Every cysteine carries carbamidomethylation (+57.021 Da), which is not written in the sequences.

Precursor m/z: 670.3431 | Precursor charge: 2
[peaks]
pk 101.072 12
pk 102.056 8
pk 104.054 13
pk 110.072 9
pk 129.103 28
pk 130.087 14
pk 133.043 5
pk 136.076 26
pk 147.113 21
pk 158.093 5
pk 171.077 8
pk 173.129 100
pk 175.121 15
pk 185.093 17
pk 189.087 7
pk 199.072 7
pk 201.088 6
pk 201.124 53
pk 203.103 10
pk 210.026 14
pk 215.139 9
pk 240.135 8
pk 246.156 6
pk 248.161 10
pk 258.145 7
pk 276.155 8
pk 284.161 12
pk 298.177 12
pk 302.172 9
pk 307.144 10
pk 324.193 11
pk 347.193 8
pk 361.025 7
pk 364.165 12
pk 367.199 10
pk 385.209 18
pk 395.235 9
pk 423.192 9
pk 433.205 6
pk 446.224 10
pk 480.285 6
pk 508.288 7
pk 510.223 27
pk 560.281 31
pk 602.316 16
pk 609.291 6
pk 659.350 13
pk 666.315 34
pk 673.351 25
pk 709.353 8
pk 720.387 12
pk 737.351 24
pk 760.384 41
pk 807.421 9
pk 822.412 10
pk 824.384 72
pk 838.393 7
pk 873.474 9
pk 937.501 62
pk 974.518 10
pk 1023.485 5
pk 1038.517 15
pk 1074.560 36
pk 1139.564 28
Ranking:
1. TVTTLSAGVSM[Oxidation]EK (almost certain, 99%)
Precursor error: +1.2 ppm | Backbone bonds with an ion: 10 of 12 | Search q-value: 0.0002 | Protein: Ubiquitin-like 1-activating enzyme E1A (Tb09.211.3610, Q38DE8) | Location: 785-797 | Protein's organism: Trypanosoma brucei | Neutral mass: 1338.672 Da
Fragment assignments:
E immonium: 102.056
M immonium: 104.054
y(1)-18: 129.103
y(1)-17: 130.087
y(1): 147.113
a(2): 173.129
internal-TT-18: 185.093
b(2): 201.124
internal-TT: 203.103
internal-TL: 215.139
y(2)-18: 258.145
y(2): 276.155
b(3)-18: 284.161
b(3): 302.172
b(4)-18: 385.209
y(3): 423.192
y(4)-64: 446.224
y(4): 510.223
y(6)-64: 602.316
y(5): 609.291
y(6): 666.315
y(7)-64: 673.351
y(7): 737.351
y(8)-64: 760.384
y(8): 824.384
y(9)-64: 873.474
y(10)-64: 974.518
y(10): 1038.517
y(11): 1139.564

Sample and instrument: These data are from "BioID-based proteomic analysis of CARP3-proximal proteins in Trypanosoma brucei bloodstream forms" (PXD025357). The sample was obtained from Trypanosoma brucei. The proteins underwent trypsin digestion. Data acquired on Q Exactive. Fragment peaks have been charge-reduced to 1+ wherever their charge could be determined.